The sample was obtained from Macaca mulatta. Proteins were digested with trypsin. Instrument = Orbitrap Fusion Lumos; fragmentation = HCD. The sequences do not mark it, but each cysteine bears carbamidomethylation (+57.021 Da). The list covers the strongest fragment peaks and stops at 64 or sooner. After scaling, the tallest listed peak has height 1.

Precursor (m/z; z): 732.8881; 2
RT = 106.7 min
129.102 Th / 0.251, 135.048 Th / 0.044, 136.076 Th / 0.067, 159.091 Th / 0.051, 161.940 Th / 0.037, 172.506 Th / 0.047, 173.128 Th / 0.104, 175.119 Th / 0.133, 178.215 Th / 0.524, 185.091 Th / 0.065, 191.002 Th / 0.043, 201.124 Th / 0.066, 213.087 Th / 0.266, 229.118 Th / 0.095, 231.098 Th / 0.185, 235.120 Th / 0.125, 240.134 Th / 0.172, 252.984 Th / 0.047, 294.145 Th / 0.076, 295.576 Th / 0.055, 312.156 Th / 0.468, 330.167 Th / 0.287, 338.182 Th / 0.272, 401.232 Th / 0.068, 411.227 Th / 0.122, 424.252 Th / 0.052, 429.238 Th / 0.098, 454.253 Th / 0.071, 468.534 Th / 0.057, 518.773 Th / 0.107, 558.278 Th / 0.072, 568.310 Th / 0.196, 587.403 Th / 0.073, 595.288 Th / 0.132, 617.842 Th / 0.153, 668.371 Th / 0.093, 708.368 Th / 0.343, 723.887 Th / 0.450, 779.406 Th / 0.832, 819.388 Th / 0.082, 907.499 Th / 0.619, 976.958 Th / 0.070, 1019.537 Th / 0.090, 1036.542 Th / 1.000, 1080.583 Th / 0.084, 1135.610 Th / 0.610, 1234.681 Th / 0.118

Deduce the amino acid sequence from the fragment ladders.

Taking the precursor at m/z 732.8881 with its charge of 2+, we get a neutral mass of 1463.762 Da.

y series, reading in from the C-terminus, initial value water plus a proton (19.018):
y1 175.119: +156.101 = R
y2 338.182: +163.063 = Y
y4 595.288: +257.106 = possibly A + W, or E + Q (order not shown)
y5 708.368: +113.080 = L/I
y6 779.406: +71.038 = A
y7 907.499: +128.093 = K
y8 1036.542: +129.043 = E
y9 1135.610: +99.068 = V
y10 1234.681: +99.071 = V
Remaining mass between the last y ion and MH+: 230.09 = possibly E + T (order not shown)

b series | from N-terminus | start H+ (1.007):
b2 231.098: +230.091 = possibly E + T, or M + V (order not shown)
b3 330.167: +99.069 = V
b4 429.238: +99.071 = V
b5 558.278: +129.040 = E

What the steps support is [230.091]VVEKAL[257.106]YR; they leave the rest open. Any L could be I.

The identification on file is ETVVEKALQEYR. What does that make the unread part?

Gap 230.091 -> ET (230.090)
Gap 257.106 -> QE (257.101)
The whole peptide comes to 1463.762 Da, against 1463.762 measured.

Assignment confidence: confident, 99%
Assignments: 1036.542 -> y8+ | 779.406 -> y6+ | 907.499 -> y7+ | 1135.610 -> y9+ | 312.156 -> b3-H2O+ | 723.887 -> precursor-H2O++ | 708.368 -> y5+ | 330.167 -> b3+ | 338.182 -> y2+ | 213.087 -> b2-H2O+ | 568.310 -> y9++ | 231.098 -> b2+ | 617.842 -> y10++ | 175.119 -> y1+ | 595.288 -> y4+ | 411.227 -> b4-H2O+ | 1234.681 -> y10+ | 518.773 -> y8++ | 173.128 -> internal-TV-CO | 429.238 -> b4+ | 229.118 -> internal-VE | 668.371 -> y11++ | 558.278 -> b5+ | 454.253 -> y7++ | 136.076 -> Imm-Y | 201.124 -> internal-TV